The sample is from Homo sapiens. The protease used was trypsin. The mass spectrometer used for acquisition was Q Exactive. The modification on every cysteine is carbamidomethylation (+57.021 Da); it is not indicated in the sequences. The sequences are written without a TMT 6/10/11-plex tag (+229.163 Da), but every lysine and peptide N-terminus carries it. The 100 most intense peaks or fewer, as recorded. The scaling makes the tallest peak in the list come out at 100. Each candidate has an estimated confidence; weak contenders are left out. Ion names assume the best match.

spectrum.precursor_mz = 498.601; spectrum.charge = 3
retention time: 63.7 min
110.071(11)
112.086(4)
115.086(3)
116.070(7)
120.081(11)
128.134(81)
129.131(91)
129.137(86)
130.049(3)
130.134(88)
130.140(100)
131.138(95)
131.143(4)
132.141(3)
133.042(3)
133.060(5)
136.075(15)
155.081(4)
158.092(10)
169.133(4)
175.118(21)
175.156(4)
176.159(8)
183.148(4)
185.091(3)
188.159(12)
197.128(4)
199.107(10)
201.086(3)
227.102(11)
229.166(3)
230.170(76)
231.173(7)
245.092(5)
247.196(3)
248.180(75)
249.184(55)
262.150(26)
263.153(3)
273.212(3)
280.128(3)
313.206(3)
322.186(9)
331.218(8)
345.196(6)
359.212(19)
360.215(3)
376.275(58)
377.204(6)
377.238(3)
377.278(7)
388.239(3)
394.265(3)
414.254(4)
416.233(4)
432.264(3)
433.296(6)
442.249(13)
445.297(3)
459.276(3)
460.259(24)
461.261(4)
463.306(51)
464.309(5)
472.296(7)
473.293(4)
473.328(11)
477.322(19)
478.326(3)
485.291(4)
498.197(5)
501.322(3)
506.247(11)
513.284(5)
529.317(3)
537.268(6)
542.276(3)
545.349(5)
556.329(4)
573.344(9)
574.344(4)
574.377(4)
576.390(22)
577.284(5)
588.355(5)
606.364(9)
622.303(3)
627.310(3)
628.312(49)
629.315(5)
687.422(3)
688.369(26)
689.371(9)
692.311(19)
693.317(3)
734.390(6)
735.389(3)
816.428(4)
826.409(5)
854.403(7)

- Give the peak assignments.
  376.275 = y1 | 463.306 = y2 | 576.390 = y3 | 377.204 = b1 | 506.247 = b2 | 577.284 = b3 | 692.311 = b4 | 445.297 = y2-18 | 687.422 = y4-18 | 442.249 = b2-64 | 513.284 = b3-64 | 628.312 = b4-64 | 854.403 = b6-64 | 230.170 = tag ion | 128.134 = reporter ion | 129.131 = reporter ion | 129.137 = reporter ion | 130.134 = reporter ion | 130.140 = reporter ion | 131.138 = reporter ion | 131.143 = reporter ion | 132.141 = reporter ion iso1 | 231.173 = tag ion iso1 | 377.278 = y1 iso1 | 464.309 = y2 iso1 | 629.315 = b4-64 iso1 | 693.317 = b4 iso1

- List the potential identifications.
  M(+15.99)EADPELSK [very strong]

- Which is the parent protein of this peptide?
  U5 small nuclear ribonucleoprotein 200 kDa helicase (SNRNP200, O75643), residues 350 to 358.

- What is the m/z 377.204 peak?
  Ion: b1. m/z: 377.204. Corresponds to the first residue (M), charge 1+.